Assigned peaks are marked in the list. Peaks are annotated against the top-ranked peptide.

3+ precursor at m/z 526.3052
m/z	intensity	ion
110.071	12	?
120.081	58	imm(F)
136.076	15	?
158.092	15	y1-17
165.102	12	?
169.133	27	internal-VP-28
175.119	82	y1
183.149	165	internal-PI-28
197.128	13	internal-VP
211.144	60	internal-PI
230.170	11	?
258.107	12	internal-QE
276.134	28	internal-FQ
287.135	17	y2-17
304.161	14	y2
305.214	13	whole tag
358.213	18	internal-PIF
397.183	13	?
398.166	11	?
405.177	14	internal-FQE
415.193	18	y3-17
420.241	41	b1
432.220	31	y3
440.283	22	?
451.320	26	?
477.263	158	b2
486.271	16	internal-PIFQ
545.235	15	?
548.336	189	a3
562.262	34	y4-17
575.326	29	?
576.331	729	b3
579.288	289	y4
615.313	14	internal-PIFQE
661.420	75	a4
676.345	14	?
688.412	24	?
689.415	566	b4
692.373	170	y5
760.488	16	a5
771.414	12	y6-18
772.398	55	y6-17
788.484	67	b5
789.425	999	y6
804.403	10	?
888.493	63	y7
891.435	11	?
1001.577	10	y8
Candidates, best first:
1. (+304.21)-DGVIVPIFQER	secure
Calculated monoisotopic mass: 1575.8945 Da
Precursor error: -0.5 ppm
Matched intensity: 95%
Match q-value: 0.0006
Taxon: Rattus norvegicus
Order taken from the database: none

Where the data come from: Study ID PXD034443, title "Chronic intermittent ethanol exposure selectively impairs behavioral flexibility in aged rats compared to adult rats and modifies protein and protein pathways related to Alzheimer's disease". Sample organism: Rattus norvegicus. Hippocampus homogenized in 8 M urea/HEPES by sonication, reduced with TCEP, alkylated with iodoacetamide, trypsin digested; TMTpro labelled, fractionated, phosphopeptides enriched for phospho runs; analysed on Q Exactive HF. Conditions of this sample: material: hippocampus; time: young adult (8 weeks old at start); tmt mix: ethanol gavage and water gavage rats; fraction: 4. Enzymatic digestion was performed using trypsin. Mass spectrometer: Q Exactive HF.